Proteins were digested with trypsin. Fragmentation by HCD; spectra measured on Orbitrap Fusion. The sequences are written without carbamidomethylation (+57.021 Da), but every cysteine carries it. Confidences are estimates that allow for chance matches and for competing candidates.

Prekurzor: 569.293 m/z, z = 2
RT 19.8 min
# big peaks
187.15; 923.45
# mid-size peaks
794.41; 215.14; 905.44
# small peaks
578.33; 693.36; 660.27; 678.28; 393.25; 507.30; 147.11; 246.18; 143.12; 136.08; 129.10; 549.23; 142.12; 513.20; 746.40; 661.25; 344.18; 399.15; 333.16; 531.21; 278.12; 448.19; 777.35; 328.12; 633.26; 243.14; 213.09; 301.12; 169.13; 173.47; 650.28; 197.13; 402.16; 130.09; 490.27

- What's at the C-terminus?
  Lysine (K).

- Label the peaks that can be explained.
  147.11 y1
246.18 y2
393.25 y3
507.30 y4
578.33 y5
693.36 y6
794.41 y7
923.45 y8
215.14 b2
344.18 b3
129.10 y1-H2O
130.09 y1-NH3
490.27 y4-NH3
905.44 y8-H2O
197.13 b2-H2O
187.15 a2
243.14 int(IE)
301.12 int(DAN)
333.16 int(ANF)
402.16 int(TDAN)
448.19 int(DANF)

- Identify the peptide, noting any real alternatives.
  TIETDANFVK (prob. 0.99)